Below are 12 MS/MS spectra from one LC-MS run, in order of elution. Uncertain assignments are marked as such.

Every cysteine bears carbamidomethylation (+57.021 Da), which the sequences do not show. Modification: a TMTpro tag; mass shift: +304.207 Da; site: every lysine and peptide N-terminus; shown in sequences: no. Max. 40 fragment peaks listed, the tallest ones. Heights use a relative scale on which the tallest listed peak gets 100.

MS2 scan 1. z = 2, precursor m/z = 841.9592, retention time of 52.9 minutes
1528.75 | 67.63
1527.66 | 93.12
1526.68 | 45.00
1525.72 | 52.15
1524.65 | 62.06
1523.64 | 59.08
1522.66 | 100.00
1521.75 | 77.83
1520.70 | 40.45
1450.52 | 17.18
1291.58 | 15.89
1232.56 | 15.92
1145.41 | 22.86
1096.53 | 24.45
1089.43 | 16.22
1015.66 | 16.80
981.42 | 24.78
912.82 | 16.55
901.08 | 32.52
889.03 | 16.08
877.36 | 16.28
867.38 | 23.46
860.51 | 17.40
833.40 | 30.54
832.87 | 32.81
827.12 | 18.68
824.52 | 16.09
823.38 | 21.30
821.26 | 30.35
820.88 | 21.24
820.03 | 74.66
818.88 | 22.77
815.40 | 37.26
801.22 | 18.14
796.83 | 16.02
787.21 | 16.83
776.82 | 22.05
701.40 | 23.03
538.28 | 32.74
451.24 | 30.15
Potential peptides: not identified

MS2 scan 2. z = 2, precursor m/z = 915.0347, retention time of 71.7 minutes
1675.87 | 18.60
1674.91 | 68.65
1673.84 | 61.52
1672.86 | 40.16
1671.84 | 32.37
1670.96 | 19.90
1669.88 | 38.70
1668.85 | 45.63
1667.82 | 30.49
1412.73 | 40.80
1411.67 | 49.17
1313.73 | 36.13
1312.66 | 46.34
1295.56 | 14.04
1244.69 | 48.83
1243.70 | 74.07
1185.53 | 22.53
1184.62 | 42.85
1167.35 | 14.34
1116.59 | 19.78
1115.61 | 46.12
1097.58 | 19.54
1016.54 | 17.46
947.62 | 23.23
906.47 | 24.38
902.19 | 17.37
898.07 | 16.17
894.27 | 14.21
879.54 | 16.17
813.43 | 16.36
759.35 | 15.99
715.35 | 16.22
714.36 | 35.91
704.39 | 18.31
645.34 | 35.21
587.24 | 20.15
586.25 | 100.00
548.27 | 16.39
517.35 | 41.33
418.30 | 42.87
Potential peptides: no reliable match

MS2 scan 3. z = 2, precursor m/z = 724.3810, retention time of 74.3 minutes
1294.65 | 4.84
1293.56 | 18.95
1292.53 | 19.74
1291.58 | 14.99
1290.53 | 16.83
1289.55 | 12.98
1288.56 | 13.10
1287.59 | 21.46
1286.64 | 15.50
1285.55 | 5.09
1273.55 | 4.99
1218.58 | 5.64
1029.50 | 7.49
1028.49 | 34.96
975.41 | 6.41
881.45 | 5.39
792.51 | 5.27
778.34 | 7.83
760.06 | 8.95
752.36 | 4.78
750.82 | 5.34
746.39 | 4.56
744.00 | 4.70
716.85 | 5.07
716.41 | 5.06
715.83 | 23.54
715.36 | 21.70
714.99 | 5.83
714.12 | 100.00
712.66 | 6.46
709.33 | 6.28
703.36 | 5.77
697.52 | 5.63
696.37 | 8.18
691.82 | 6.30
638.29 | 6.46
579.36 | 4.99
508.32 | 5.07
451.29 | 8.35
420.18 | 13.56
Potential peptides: {"DFANSFSISR": "strong"}
Peak identities:
1028.49	y9
420.18	b1
696.37	y6
1029.50	y9 13C
638.29	b3
881.45	y8
792.51	y7-H2O
1273.55	b9
752.36	b4

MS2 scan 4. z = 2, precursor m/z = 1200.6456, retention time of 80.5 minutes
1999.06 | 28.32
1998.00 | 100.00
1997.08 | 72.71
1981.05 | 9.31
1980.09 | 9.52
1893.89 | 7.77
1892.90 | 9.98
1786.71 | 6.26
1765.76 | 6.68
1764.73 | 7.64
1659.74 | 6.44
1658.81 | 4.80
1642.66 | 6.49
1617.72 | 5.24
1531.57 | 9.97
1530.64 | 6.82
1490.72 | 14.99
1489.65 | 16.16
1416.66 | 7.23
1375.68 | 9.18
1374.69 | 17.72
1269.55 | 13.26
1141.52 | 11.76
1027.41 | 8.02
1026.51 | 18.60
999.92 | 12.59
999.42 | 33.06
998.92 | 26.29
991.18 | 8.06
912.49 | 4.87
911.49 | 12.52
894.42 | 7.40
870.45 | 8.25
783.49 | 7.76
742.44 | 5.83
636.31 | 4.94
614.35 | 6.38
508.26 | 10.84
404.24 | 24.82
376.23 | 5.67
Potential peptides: unknown

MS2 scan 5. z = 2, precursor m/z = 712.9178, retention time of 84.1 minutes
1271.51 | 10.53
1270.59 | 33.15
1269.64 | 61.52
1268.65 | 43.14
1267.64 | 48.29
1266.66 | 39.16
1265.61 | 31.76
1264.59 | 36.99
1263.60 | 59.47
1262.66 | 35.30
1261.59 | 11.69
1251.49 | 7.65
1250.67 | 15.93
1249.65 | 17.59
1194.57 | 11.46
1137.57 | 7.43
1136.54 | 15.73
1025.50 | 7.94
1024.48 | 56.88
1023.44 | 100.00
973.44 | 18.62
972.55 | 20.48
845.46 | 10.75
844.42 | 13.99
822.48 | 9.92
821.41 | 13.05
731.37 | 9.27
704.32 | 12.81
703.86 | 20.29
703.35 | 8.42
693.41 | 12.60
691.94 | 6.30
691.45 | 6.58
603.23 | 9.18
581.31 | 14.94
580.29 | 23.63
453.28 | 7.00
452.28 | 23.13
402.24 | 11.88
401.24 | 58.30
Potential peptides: unidentified

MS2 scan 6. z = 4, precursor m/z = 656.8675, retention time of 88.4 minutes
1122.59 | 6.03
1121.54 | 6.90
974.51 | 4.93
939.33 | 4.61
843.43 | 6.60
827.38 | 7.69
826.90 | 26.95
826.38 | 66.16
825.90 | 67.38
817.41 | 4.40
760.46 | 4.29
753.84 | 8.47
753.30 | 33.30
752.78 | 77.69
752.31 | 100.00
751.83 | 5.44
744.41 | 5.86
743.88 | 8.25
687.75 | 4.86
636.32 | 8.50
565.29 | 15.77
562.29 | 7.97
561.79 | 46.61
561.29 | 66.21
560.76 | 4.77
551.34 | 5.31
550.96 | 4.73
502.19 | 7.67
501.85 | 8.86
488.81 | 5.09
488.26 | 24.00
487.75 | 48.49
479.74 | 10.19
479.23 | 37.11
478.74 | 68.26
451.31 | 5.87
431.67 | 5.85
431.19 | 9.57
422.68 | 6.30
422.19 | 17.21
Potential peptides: {"ASPTVTLFPPSSEELQANK": "weak", "ATPSVTLFPPSSEELQANK": "very weak"}
Peak identities for the first candidate:
752.31	y11 2+
825.90	y12 2+
561.29	b8 2+
487.75	b7 2+
565.29	y2
431.19	b6 2+
636.32	y3
743.88	y11-NH3 2+ or y11-H2O 2+
1121.54	b8
843.43	b6-H2O
1122.59	b8 13C
451.31	y1
974.51	b7
760.46	b5

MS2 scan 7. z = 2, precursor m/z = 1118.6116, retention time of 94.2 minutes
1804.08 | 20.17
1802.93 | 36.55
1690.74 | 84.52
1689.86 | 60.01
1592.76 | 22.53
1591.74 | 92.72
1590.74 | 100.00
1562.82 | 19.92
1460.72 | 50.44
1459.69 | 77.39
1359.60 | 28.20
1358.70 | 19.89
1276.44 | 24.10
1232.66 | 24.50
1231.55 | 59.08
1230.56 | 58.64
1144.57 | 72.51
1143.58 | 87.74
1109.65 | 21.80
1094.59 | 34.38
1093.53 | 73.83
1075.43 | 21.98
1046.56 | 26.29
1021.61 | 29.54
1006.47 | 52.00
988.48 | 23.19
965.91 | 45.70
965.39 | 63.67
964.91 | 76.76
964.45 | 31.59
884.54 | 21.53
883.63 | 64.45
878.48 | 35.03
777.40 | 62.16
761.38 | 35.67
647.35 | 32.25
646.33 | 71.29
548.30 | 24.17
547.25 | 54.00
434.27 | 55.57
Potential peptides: no reliable match

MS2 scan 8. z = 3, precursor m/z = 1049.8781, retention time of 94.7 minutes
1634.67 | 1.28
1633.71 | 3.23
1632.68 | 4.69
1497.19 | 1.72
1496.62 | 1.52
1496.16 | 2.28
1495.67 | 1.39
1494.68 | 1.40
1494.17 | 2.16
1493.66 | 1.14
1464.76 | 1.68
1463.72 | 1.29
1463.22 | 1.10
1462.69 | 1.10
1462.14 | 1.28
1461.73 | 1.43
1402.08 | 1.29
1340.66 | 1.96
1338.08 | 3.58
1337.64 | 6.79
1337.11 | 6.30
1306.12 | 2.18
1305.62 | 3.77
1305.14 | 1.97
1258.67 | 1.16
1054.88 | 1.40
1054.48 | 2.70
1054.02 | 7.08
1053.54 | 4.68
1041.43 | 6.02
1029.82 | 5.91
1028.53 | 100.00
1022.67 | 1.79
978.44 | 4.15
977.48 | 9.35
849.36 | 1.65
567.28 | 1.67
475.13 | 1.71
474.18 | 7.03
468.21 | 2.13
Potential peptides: unknown

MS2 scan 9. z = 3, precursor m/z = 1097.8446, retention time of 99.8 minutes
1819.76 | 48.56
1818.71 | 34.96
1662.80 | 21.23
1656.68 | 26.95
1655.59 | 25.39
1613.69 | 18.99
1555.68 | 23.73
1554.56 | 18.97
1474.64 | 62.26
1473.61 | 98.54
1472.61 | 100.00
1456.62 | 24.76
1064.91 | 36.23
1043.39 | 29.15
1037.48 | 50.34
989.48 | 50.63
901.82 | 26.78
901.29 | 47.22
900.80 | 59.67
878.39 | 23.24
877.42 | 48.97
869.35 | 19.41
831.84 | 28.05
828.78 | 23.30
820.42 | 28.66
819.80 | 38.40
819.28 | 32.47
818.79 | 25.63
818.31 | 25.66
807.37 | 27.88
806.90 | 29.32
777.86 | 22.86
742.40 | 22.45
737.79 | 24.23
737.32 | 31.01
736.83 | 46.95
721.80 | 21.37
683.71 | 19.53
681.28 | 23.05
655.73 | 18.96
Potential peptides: none found

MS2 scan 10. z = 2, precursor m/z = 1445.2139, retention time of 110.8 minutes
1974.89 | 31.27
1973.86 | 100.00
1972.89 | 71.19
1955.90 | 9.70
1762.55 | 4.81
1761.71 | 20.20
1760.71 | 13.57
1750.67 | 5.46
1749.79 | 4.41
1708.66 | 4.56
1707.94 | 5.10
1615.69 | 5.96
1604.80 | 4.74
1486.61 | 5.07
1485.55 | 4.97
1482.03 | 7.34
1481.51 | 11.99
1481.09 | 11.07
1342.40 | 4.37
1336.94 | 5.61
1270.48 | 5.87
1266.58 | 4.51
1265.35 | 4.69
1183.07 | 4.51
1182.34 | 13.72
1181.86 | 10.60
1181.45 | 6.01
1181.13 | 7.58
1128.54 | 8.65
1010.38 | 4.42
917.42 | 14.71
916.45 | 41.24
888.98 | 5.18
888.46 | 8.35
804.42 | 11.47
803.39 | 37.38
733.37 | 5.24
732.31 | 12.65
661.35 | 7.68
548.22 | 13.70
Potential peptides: no peptide assigned

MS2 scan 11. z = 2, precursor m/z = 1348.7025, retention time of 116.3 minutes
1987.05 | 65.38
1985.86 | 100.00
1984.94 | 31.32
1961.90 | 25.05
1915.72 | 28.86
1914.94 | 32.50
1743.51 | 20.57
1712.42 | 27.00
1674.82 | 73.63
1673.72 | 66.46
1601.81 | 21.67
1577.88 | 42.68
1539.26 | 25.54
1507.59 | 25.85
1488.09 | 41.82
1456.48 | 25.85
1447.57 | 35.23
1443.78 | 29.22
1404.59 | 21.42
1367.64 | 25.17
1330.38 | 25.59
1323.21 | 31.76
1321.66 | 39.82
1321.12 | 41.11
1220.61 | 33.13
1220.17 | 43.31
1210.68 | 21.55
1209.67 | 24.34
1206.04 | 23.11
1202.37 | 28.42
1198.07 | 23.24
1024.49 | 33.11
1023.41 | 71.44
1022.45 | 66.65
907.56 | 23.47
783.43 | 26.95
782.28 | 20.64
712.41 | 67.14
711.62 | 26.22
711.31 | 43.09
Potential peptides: unidentified

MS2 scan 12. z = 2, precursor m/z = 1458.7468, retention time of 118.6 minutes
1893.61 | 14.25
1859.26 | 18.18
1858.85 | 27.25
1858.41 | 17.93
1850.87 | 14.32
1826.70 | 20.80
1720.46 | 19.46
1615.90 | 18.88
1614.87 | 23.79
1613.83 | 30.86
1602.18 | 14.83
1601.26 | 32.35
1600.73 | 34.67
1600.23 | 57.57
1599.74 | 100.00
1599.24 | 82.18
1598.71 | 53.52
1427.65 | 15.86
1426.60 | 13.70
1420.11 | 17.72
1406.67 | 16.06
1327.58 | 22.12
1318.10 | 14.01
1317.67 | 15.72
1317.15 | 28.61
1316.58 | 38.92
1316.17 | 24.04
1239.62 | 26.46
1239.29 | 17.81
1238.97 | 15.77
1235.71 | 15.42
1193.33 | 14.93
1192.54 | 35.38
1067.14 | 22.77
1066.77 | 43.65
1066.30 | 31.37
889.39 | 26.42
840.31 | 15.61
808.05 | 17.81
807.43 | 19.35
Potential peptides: unknown

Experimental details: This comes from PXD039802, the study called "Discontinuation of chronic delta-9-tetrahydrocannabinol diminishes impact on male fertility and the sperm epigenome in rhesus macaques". The material is from Macaca mulatta. The sample was digested using trypsin. MS instrument: Orbitrap Fusion. Fragment m/z values are accurate only to about 0.5.